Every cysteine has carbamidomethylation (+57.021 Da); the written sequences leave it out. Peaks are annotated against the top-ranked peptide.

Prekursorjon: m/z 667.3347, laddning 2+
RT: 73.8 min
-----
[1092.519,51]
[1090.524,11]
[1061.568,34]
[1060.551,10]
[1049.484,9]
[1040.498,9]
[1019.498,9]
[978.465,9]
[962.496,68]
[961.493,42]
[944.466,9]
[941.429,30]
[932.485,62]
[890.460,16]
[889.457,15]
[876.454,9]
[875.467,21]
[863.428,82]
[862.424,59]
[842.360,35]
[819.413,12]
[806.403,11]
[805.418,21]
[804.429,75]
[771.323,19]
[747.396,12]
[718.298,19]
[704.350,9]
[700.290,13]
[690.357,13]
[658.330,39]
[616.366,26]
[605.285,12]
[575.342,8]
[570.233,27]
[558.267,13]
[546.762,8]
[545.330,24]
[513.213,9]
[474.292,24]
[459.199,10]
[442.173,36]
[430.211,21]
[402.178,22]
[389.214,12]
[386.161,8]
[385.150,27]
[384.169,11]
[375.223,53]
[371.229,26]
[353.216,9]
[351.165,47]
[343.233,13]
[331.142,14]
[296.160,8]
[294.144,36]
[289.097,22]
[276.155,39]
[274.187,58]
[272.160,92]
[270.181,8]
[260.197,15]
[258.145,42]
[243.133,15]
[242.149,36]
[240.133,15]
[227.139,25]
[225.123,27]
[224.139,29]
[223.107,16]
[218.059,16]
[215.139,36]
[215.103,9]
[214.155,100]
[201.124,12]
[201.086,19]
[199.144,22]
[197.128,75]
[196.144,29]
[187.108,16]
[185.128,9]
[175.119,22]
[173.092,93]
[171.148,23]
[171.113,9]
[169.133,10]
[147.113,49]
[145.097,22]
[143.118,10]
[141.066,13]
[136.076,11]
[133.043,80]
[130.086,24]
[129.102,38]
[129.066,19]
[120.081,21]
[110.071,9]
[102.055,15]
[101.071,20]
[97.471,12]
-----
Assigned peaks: 101.071 = a1+ | 102.055 = Imm-E | 129.102 = y1-H2O+ | 130.086 = y1-NH3+ | 133.043 = Imm-C(cam) | 147.113 = y1+ | 214.155 = a2+ | 224.139 = b2-H2O+ | 225.123 = b2-NH3+ | 242.149 = b2+ | 258.145 = y2-H2O+ | 270.181 = AVV internal | 276.155 = y2+ | 289.097 = CGA internal | 331.142 = LCG internal | 375.223 = y3+ | 384.169 = b3-H2O+ | 385.150 = b3-NH3+ | 402.178 = b3+ | 442.173 = b4-NH3+ | 459.199 = b4+ | 474.292 = y4+ | 513.213 = b5-NH3+ | 545.330 = y5+ | 546.762 = y11++ | 570.233 = b6-NH3+ | 616.366 = y6+ | 658.330 = parent-H2O++ | 700.290 = b7-H2O+ | 718.298 = b7+ | 747.396 = y7+ | 771.323 = b8-H2O+ | 804.429 = y8+ | 842.360 = b9-H2O+ | 875.467 = y9+ | 932.485 = y10+ | 941.429 = b10-H2O+ | 1040.498 = b11-H2O+ | 1092.519 = y11+
Putative IDs:
1) QLCGAGMAAVVEK (confidence 99%)
Modifications: only the fixed ones
Calculated mass: 1332.6530 Da
Explained intensity: 46%
Backbone bonds with an ion: 11 of 12
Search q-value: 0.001
Protein: Hexokinase-1 (Hk1, P17710)
Organism: Mus musculus
Specificity: one end was not made by the enzyme

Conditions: The sample was taken from Mus musculus. Conditions of this sample: genotype: wild type. Digested with trypsin. Spectra were acquired by HCD fragmentation; the instrument was Q Exactive Plus.